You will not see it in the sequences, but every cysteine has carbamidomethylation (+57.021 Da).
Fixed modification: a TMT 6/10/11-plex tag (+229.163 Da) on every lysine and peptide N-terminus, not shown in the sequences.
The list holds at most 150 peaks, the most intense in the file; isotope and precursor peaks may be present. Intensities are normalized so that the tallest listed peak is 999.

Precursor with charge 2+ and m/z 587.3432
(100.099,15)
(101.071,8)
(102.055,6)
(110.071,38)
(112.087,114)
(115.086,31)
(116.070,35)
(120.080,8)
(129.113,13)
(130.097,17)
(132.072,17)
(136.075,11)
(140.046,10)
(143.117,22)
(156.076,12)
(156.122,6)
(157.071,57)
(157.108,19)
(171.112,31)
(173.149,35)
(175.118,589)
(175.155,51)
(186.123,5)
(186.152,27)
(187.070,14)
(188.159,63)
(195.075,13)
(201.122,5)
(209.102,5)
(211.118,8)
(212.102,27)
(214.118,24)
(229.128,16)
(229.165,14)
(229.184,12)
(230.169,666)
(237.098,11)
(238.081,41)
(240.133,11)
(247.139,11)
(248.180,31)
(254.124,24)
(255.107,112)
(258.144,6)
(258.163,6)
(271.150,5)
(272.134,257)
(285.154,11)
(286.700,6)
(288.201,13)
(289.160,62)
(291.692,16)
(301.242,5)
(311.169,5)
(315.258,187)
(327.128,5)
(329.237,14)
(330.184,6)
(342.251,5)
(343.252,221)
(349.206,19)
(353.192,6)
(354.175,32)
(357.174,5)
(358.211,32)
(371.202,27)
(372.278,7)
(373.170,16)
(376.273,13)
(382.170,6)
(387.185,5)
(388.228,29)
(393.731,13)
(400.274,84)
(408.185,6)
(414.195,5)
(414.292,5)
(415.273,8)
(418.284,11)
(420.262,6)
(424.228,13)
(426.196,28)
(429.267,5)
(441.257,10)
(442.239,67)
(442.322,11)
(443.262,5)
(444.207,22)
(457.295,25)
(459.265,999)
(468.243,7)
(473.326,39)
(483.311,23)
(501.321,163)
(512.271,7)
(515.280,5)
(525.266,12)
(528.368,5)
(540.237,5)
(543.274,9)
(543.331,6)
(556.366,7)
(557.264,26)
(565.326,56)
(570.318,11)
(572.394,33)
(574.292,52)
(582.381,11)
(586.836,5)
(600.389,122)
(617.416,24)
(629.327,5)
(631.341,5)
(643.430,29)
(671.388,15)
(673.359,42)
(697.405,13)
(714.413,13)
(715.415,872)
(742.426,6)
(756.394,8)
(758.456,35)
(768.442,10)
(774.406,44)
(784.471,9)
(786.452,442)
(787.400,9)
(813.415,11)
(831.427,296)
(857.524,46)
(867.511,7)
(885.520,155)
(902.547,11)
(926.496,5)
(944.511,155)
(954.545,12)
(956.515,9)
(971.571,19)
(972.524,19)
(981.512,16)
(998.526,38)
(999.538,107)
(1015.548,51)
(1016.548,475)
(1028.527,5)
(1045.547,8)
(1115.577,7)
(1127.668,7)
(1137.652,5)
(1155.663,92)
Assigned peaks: {"112.087": "imm(R-NH3)", "129.113": "imm(R)", "143.117": "AV-CO internal", "157.108": "y1-H2O", "171.112": "AV internal", "175.118": "y1", "186.123": "VN-CO internal", "187.070": "DA internal", "201.122": "TV internal", "214.118": "VN internal", "230.169": "cleaved tag", "240.133": "GTV-H2O internal", "258.144": "GTV internal", "271.150": "y2-H2O", "272.134": "y2-NH3", "285.154": "AVN internal", "289.160": "y2", "315.258": "a1", "343.252": "b1", "371.202": "y3-NH3", "372.278": "a2", "373.170": "GTVD internal", "387.185": "TVDA internal", "388.228": "y3", "400.274": "b2", "441.257": "y4-H2O", "442.239": "y4-NH3", "459.265": "y4", "473.326": "a3", "483.311": "b3-H2O", "501.321": "b3", "557.264": "y5-NH3", "572.394": "a4", "574.292": "y5", "582.381": "b4-H2O", "600.389": "b4", "673.359": "y6", "697.405": "b5-H2O", "715.415": "b5", "756.394": "y7-H2O", "758.456": "a6", "768.442": "b6-H2O", "774.406": "y7", "786.452": "b6", "813.415": "y8-H2O", "831.427": "y8", "857.524": "a7", "867.511": "b7-H2O", "885.520": "b7"}
Candidate sequences: {"LGTVDAVNR": "99%"}
Modifications: only the fixed ones; Formula: C47[13C]4H89N14[15N]O16; Monoisotopic mass: 1172.6716 Da; Precursor error: +0.2 ppm; Intensity explained: 71%; Bond coverage: 8 of 8; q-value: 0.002; Protein match: Tudor domain-containing protein (NEMVEDRAFT_v1g248415, A7T0X8); Observed mass: 1172.672 Da; Termini: one end was not made by the enzyme

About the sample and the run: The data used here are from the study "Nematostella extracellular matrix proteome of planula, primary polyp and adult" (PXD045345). The sample was obtained from Nematostella vectensis. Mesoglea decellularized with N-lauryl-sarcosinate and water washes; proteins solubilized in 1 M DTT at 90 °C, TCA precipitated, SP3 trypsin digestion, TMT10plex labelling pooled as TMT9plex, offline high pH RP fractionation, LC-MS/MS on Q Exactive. Conditions of this sample: material: decellularized mesoglea (extracellular matrix). Cleaved with trypsin. Instrument for these spectra: Q Exactive.